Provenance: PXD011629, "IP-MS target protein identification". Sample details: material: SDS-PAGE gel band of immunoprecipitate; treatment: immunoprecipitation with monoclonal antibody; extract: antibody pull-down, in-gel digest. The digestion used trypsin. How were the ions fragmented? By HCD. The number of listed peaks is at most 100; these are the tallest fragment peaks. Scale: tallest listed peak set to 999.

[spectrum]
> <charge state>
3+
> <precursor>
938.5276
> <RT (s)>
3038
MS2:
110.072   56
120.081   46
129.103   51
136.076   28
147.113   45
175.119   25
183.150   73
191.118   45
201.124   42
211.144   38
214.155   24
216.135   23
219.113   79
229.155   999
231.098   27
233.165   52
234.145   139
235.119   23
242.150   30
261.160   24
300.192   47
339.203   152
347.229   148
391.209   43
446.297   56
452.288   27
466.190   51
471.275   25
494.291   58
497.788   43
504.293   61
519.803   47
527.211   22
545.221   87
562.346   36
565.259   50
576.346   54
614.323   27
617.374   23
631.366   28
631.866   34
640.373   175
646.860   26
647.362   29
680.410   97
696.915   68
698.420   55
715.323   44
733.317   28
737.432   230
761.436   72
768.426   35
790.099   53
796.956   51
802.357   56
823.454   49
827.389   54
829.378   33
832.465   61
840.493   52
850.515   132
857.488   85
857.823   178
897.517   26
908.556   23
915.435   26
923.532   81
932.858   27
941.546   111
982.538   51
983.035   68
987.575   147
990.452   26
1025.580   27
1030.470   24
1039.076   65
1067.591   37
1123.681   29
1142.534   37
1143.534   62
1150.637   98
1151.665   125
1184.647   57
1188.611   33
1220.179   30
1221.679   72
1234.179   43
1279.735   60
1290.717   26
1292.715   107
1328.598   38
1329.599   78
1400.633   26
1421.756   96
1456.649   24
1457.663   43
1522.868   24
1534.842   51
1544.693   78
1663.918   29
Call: KDVRDILTPIQIEAAYHLGPHVISK
Estimated confidence: very high
Other contenders: -
Modified residues: none
Molecular formula: C128H209N35O36
Monoisotopic mass: 2812.5599 Da
Mass error: +0.4 ppm
Matched intensity: 56%
Bonds covered: 19 of 24
From protein: Integrin alpha-4 (ITGA4, P13612)
Precursor neutral mass: 2812.561 Da
Order not shown by the fragments: K1-D2, V3-D5, P20-H21
Annotation: 147.11: y1 +K | 234.15: y2 +S | 347.23: y3 +I | 446.30: y4 +V | 680.41: y6 +PH | 737.43: y7 +G | 850.52: y8 +L | 987.58: y9 +H | 494.29: y9(2+) | 1150.64: y10 +Y | 1221.68: y11 +A | 1292.72: y12 +A | 646.86: y12(2+) | 1421.76: y13 +E | 1534.84: y14 +I | 857.49: y23(3+) | 614.32: b5 | 840.49: b7 +IL | 941.55: b8 +T | 471.28: b8(2+) | 519.80: b9(2+) +P | 576.35: b10(2+) +I | 1279.74: b11 +Q | 640.37: b11(2+) | 696.92: b12(2+) +I | 761.44: b13(2+) +E | 796.96: b14(2+) +A | 982.54: b17(2+) +AYH | 1039.08: b18(2+) +L | 1067.59: b19(2+) +G | 1184.65: b21(2+) +PH | 1234.18: b22(2+) +V | 1290.72: b23(2+) +I | 129.10: y1-H2O | 923.53: b8-H2O | 631.37: b11-H2O(2+) | 631.87: b11-NH3(2+) | 216.14: a2 | 932.86: prec-NH3(3+) | 183.15: int(PI-CO) | 201.12: int(IS) | 211.14: int(PI) | 214.16: int(IQ-CO) | 235.12: int(PH) | 242.15: int(IQ) | 300.19: int(VIS) | 339.20: int(PIQ) | 391.21: int(GPHV) | 452.29: int(PIQI) | 110.07: imm H | 136.08: imm Y | 647.36: y12(2+) M+1 | 857.82: y23(3+) M+1 | 983.04: b17(2+) M+1
Another precursor seems to contribute: AFISGAGESDIYVVMC[Carbamidomethyl]R (2+), giving 175.12: y1 | 219.11: b2 | 466.19: y3 | 565.26: y4 | 827.39: y6 | 1142.53: y9 | 1328.60: y11 | 1456.65: y13